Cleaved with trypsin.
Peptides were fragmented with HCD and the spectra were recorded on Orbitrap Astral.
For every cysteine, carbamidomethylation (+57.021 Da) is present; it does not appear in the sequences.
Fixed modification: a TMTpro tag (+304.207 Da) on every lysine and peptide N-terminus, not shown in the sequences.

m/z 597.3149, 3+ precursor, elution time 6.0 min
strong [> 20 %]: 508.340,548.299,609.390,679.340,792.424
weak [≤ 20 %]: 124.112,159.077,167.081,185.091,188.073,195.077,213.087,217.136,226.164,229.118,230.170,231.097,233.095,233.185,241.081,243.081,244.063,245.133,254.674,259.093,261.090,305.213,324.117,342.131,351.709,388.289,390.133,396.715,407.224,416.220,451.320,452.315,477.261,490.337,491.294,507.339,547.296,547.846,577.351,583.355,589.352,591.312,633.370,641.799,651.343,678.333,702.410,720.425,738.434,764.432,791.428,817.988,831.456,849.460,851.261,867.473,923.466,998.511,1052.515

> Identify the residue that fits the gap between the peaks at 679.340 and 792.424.
The match is leucine or isoleucine (L/I): gap 113.084, residue mass 113.084.

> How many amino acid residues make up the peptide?
11 residues in total.

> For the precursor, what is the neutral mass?
The neutral mass is 1788.923 Da, from (m/z − 1.00728) × 3.

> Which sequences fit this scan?
GDAMIMEETGK - 99%

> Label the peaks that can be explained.
- 679.340: b4+
- 792.424: b5+
- 548.299: b3+
- 508.340: y2+
- 609.390: y3+
- 451.320: y1+
- 261.090: int ME
- 477.261: b2+
- 651.343: a4+
- 738.434: y4+
- 923.466: b6+
- 233.095: int ME-CO
- 720.425: y4-H2O+
- 259.093: int EE
- 241.081: int EE-H2O
- 764.432: a5+
- 547.296: y7-H2O++
- 849.460: y5-H2O+
- 591.312: precursor-H2O+++
- 998.511: y6+
- 305.213: intact tag
- 217.136: int MI-CO
- 213.087: int ET-H2O
- 1052.515: b7+
- 245.133: int MI
- 231.097: int ET
- 867.473: y5+
- 390.133: int MEE
- 226.164: y1++
- 159.077: int TG
- 254.674: y2++
- 243.081: int ME-H2O

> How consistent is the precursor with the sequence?
m/z calculated: 597.3155. Resulting error: -1.0 ppm.

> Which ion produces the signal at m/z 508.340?
m/z 508.340, ion y2+, the last 2 residues (GK), charge 1+.